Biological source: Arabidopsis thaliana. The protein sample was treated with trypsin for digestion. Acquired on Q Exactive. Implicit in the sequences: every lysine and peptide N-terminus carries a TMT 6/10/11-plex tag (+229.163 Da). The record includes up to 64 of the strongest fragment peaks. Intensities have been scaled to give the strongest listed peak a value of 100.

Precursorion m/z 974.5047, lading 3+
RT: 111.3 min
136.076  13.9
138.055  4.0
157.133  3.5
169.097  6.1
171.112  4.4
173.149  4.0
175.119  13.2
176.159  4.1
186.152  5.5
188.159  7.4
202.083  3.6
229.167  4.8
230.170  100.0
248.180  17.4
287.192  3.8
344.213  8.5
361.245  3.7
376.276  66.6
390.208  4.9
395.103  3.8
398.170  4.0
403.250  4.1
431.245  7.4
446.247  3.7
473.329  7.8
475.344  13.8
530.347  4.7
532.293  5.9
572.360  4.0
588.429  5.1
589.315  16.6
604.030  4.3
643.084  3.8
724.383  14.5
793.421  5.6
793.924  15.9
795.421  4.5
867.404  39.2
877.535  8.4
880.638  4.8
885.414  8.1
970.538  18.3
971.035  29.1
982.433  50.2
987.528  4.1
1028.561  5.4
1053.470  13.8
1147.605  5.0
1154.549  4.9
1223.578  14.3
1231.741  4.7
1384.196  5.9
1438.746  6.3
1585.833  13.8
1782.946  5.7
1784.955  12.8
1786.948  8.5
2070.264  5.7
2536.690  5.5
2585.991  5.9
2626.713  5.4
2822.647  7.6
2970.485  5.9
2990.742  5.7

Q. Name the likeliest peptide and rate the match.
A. GGSTGYDN[Deamidated]AVALPAGGRGDEEELVK (prob. 99%)

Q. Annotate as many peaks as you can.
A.
136.076 → Imm-Y
169.097 → int. PA
171.112 → int. AV
230.170 → tag ion
287.192 → b(1)
344.213 → b(2)
376.276 → y(1)
403.250 → a(3)
431.245 → b(3)
475.344 → y(2)
532.293 → b(4)
588.429 → y(3)
589.315 → b(5)
793.421 → y(13)^2
867.404 → b(7)
970.538 → y(17)^2
971.035 → y(17)^2 M+1
982.433 → b(8)
1053.470 → b(9)
1147.605 → y(8)
1223.578 → b(11)
1585.833 → y(13)

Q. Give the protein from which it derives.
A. Oxygen-evolving enhancer protein 1-1, chloroplastic (PSBO1, P23321), residues 248 to 272.